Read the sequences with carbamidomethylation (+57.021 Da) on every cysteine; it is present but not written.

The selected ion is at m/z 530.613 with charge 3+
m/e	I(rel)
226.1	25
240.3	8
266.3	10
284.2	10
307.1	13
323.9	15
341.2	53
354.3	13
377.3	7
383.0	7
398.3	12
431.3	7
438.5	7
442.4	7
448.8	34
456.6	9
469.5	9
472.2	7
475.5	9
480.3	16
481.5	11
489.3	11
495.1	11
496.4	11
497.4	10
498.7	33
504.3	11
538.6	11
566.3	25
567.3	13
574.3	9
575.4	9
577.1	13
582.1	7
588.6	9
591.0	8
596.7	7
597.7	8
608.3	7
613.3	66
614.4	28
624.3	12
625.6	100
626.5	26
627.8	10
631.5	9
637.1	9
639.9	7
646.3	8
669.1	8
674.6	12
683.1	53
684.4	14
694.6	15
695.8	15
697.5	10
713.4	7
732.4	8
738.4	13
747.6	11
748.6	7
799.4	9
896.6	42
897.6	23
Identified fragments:
  613.3 y6
  307.1 y6^2
  799.4 y8 +SV
  896.6 y9 +P
  448.8 y9^2
  577.1 y11^2 +QK
  625.6 y12^2 +P
  683.1 y13^2 +D
  498.7 y14^3 +Q
  226.1 b2 +PQ
  341.2 b3 +D
  566.3 b5 +PQ
  489.3 b9^2
  480.3 b9-18^2
  713.4 b14-18^2
  614.4 y6+i
  897.6 y9+i
Possible identities:
  PQDPQKPSVPSQGPK, 0.99
Theoretical neutral mass: 1588.8209 Da
Cleavages seen: 8 of 14
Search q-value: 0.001
Protein: Ciliary microtubule inner protein 3 (A0A4X1SHK7)
Residues: 2-16
Species: Sus scrofa
Precursor neutral mass: 1588.817 Da
Residues the ladder does not order: S8-V9, P10-K15

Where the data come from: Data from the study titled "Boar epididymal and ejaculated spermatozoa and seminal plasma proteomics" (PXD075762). Organism: Sus scrofa domesticus. Recorded for this sample: strain: Pietrain; material: ejaculated spermatozoa; health: mature fertile; fraction: gel band 17; extract: SDS extraction, SDS-PAGE in-gel tryptic digest. Digestion was done with trypsin. The mass spectrometer used was LTQ Orbitrap Velos, with CID as the fragmentation method. Fragment tolerance: 0.5 m/z.